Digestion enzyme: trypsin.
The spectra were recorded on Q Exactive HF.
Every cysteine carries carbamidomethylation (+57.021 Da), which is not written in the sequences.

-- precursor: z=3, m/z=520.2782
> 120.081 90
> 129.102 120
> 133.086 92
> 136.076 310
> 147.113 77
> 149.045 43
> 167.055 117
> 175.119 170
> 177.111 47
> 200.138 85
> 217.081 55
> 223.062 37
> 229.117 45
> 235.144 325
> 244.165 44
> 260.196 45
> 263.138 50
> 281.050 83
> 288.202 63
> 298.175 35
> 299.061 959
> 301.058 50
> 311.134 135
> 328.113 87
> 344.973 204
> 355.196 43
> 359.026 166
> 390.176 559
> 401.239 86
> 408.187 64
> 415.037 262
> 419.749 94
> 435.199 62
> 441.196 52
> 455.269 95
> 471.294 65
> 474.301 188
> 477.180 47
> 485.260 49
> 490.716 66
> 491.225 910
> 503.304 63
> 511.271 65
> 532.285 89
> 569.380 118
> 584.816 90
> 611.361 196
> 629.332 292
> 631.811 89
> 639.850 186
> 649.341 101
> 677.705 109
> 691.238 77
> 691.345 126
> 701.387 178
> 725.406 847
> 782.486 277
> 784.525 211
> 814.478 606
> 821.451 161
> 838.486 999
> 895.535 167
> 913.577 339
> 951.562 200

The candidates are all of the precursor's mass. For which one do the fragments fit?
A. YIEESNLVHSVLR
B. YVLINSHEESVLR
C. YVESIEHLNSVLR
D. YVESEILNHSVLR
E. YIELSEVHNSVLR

Answer: D
How many b and y ions does each candidate match? 4 for A, 4 for B, 6 for C, 9 for D and 4 for E.

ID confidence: secure
What each peak is: y1 at 175.119 | y2 at 288.202 | y4 at 474.301 | y5 at 611.361 | y6 at 725.406 | y7 at 838.486 | y7^2 at 419.749 | y8 at 951.562 | b2 at 263.138 | y7-NH3 at 821.451 | y11-H2O^2 at 639.850 | a2 at 235.144 | imm(Y) at 136.076